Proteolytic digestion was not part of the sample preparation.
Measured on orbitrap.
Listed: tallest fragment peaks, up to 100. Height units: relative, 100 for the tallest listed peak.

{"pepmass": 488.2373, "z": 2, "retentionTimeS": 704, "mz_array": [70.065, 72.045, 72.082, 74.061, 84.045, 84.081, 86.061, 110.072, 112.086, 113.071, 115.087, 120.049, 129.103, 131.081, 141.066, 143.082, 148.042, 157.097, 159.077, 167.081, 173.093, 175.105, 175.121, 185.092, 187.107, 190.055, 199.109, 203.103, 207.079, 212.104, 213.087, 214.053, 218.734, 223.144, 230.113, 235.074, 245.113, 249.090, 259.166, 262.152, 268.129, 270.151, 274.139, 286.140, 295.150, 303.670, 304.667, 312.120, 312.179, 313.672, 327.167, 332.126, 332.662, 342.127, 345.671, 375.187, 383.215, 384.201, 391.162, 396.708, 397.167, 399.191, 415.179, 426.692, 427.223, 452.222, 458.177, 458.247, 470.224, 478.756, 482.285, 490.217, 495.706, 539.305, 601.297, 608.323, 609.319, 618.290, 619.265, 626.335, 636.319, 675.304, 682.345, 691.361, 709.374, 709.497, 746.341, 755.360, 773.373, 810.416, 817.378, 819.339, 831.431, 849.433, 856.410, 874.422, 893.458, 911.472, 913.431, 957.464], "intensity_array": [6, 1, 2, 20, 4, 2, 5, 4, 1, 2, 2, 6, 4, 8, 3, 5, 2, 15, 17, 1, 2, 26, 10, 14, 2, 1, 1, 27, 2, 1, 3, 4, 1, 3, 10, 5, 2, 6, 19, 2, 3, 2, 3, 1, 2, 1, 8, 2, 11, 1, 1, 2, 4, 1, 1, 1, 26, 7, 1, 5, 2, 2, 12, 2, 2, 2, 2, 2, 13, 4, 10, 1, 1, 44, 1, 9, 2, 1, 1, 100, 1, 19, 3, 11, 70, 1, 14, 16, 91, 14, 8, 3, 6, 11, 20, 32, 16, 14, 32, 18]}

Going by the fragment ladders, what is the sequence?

With a charge of 2+, the precursor at m/z 488.2373 amounts to 974.460 Da as a neutral molecule.

y series from the C-terminal end, starting value H2O + H+ (19.018):
y1 175.121: +156.103 = R
y2 312.179: +137.058 = H
y3 383.215: +71.036 = A
y4 482.285: +99.070 = V
y5 539.305: +57.020 = G
y6 626.335: +87.030 = S
y7 773.373: +147.038 = M(+15.99)
y8 874.422: +101.049 = T
Final y -> MH+: 101.05 = T

Record: peptide TTM[+15.9949]SGVAHR, matched; mass 974.460 Da, calculated.

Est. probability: 0.99
Fragment assignments:
175.121: y1
312.179: y2
383.215: y3
482.285: y4
539.305: y5
626.335: y6
313.672: y6++
773.373: y7
874.422: y8
203.103: b2
295.150: y2-NH3
608.323: y6-H2O
609.319: y6-NH3
304.667: y6-H2O++
709.374: y7-CH4SO
755.360: y7-H2O
856.410: y8-H2O
185.092: b2-H2O
286.140: b3-CH4SO
332.126: b3-H2O
74.061: a1
175.105: a2
129.103: int(GV-CO)
157.097: int(GV)
207.079: int(M[+15.9949]S-CO)
235.074: int(M[+15.9949]S)
249.090: int(TM[+15.9949])
391.162: int(M[+15.9949]SGV)
72.082: immonium V
110.072: immonium H
112.086: immonium R-NH3